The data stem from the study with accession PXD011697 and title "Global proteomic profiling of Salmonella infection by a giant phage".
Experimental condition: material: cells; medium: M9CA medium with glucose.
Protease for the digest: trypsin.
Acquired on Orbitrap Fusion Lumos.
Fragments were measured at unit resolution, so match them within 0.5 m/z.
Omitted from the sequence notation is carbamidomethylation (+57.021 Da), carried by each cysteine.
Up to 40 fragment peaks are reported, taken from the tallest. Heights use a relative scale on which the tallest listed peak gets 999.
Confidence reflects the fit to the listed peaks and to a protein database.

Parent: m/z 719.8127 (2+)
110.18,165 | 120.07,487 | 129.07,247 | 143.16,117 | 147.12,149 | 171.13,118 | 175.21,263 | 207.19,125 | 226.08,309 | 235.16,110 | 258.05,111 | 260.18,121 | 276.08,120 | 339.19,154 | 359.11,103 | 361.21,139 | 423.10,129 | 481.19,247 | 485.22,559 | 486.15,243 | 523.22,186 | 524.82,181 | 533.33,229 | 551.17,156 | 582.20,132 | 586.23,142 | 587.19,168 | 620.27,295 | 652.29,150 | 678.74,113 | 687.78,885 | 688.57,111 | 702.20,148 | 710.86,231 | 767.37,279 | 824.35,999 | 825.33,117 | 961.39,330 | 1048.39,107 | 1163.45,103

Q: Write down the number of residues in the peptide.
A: 14 residues long.

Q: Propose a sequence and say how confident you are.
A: {"AGM[Oxidation]DSHGFGMASVR": "99%"}

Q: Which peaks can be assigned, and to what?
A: 175.21 is y1+ +R, 361.21 is y3+ +SV, 620.27 is y6+ +GMA, 767.37 is y7+ +F, 824.35 is y8+ +G, 961.39 is y9+ +H, 481.19 is y9++, 1048.39 is y10+ +S, 524.82 is y10++, 1163.45 is y11+ +D, 582.20 is y11++, 129.07 is b2+ +AG, 276.08 is b3+ +M[Oxidation], 258.05 is b3-H2O+, 587.19 is a6+, 710.86 is precursor-H2O++, 110.18 is imm H, 120.07 is imm F, 825.33 is y8+ isotope

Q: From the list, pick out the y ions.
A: y1, y3, y6, y7, y8, y9, y10 and y11.

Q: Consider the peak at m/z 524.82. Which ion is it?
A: m/z 524.82: y10++, the last 10 residues (SHGFGMASVR), charge 2+.